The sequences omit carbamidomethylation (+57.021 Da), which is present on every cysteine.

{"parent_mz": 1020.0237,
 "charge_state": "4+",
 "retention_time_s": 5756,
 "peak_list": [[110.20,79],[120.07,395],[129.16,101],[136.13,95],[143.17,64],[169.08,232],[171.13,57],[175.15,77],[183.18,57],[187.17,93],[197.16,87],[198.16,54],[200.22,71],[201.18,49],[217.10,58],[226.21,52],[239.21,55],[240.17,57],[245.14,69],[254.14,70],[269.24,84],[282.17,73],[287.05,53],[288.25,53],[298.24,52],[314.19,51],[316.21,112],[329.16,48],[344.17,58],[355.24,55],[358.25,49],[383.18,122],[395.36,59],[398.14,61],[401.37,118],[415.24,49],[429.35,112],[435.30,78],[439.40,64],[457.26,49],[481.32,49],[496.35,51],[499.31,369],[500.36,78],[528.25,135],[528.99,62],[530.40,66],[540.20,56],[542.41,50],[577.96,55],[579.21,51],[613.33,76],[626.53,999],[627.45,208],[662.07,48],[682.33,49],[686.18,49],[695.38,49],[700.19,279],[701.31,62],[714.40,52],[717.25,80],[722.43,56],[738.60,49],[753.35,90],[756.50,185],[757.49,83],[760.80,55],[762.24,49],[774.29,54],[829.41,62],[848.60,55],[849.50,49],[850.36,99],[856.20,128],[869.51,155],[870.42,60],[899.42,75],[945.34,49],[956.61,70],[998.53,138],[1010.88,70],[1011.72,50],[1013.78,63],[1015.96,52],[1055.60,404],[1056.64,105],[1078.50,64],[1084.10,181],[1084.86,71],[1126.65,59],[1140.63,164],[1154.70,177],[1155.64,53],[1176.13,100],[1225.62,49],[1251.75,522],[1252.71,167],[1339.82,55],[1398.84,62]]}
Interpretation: GLDGNKDQSYFLYTLGHEQIAQSLFPVGELEKPQVR, firm
Chemical formula: C184H282N48O57; Calculated monoisotopic mass: 4076.0643 Da; Mass error: +0.3 ppm; Intensity explained: 58%; Backbone bonds with an ion: 17 of 35; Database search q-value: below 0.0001; Residues whose order the peaks leave open: G1-L2, D3-N5, K6-Y10, L12-I20, Q22-S23, P33-V35
Explained peaks: 110.20 -> Imm-H | 120.07 -> Imm-F | 136.13 -> Imm-Y | 143.17 -> a2 | 171.13 -> b2 | 175.15 -> y1 | 314.19 -> y5++ | 435.30 -> y7++ | 457.26 -> b5 | 481.32 -> y4-H2O | 499.31 -> y4 | 500.36 -> y4 isotope | 528.25 -> y9++ | 613.33 -> b11++ | 626.53 -> y11++ | 627.45 -> y5 | 682.33 -> b7-H2O | 700.19 -> b7 or y12++ | 756.50 -> y6 | 757.49 -> y6 isotope | 856.20 -> b23+++ | 869.51 -> y7 | 870.42 -> y7 isotope | 998.53 -> y8 | 1055.60 -> y9 | 1056.64 -> y9 isotope | 1078.50 -> b10 | 1084.10 -> b19++ or y28+++ | 1140.63 -> b20++ | 1154.70 -> y10 | 1155.64 -> y10 isotope | 1176.13 -> b21++ | 1225.62 -> b11 | 1251.75 -> y11 | 1252.71 -> y11 isotope | 1398.84 -> y12

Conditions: Sampled organism(s): Salmonella phage SPN3US. Protease used: trypsin. Analysis was carried out on Orbitrap Fusion Lumos. Expect fragment mass errors of up to 0.5 m/z.